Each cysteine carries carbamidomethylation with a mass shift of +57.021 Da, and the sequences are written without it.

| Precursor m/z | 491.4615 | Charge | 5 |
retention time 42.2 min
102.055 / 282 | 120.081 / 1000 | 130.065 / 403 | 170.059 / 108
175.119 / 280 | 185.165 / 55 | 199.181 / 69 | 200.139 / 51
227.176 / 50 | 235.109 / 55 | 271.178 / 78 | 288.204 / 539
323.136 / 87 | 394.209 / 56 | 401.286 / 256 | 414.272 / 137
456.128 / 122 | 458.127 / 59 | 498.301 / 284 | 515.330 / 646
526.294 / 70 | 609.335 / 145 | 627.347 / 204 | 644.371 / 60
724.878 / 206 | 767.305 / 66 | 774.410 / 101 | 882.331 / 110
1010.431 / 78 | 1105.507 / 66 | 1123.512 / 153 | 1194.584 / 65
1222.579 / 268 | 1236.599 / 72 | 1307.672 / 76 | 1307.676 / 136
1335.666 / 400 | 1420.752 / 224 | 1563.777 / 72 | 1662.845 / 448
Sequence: DENRHDDKLVLLVDFENIIR
Conf.: 99%
Mods: none; Calculated mass: 2452.2710 Da; Intensity explained: 76%; Cleavages seen: 14 of 19; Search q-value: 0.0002; Neutral mass: 2452.271 Da; Stretches of unproven order: D1-D6
Peak labels: [(175.12, "y1 +R"), (288.20, "y2 +I"), (401.29, "y3 +I"), (515.33, "y4 +N"), (644.37, "y5 +E"), (767.31, "b6"), (882.33, "b7 +D"), (1010.43, "b8 +K"), (1123.51, "b9 +L"), (1222.58, "b10 +V"), (1335.67, "b11 +L"), (724.88, "b12^2 +L"), (774.41, "b13^2 +V"), (1662.85, "b14 +D"), (271.18, "y2-NH3"), (498.30, "y4-NH3"), (627.35, "y5-NH3"), (1105.51, "b9-H2O"), (1194.58, "a10"), (1307.67, "a11"), (199.18, "internal LL-CO"), (227.18, "internal LL"), (102.06, "Imm-E"), (120.08, "Imm-F")]

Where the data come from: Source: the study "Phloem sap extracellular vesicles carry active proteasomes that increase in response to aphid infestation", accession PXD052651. Source species: Cucumis melo var. momordica. The proteins underwent trypsin digestion. Analysis was carried out on TripleTOF 5600.